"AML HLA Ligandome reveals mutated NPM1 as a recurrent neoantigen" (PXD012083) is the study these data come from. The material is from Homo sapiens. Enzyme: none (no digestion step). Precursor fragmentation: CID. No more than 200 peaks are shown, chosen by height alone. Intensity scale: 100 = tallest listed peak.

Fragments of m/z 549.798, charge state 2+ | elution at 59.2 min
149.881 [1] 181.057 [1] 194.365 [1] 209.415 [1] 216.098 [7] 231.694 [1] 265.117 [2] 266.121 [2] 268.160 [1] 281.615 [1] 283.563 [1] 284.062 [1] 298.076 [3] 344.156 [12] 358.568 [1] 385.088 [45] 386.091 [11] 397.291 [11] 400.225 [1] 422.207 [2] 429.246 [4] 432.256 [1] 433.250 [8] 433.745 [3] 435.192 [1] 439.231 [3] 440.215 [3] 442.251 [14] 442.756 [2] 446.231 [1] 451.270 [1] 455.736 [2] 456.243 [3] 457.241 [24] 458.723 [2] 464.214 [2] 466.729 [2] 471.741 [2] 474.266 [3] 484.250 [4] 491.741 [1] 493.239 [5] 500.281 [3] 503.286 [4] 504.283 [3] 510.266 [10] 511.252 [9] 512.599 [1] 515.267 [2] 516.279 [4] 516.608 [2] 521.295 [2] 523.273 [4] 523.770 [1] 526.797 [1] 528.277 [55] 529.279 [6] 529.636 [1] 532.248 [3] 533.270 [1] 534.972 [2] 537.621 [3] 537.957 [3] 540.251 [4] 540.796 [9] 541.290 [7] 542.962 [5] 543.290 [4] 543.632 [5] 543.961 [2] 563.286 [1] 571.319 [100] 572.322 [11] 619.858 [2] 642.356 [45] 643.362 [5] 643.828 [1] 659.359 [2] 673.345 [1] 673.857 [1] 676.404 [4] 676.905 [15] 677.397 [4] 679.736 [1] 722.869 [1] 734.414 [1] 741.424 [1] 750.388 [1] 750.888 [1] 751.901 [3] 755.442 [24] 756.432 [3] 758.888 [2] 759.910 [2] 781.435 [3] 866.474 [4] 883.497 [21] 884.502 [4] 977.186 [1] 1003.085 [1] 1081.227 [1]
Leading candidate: SQQLAPREGI [firm, 99%]
Chemical formula: C46H79N15O16 | Share of listed intensity explained: 64% | Bond coverage: 8 of 9 | Protein's organism: Homo sapiens | Precursor neutral mass: 1097.581 Da | Order not shown by the fragments: S1-Q2
Marked peaks: 216.098 (b2); 344.156 (b3); 429.246 (a4); 433.250 (y8-H2O(2+)); 439.231 (b4-H2O); 440.215 (b4-NH3); 442.251 (y8(2+)); 442.756 (y8(2+)+i); 455.736 (b8(2+)); 457.241 (b4); 474.266 (y4); 484.250 (b9(2+)); 500.281 (a5); 510.266 (b5-H2O); 511.252 (b5-NH3); 528.277 (b5); 529.279 (b5+i); 540.796 (precursor-H2O(2+)); 541.290 (precursor-NH3(2+)); 571.319 (y5); 572.322 (y5+i); 642.356 (y6); 643.362 (y6+i); 755.442 (y7); 781.435 (b7); 866.474 (y8-NH3); 883.497 (y8); 884.502 (y8+i)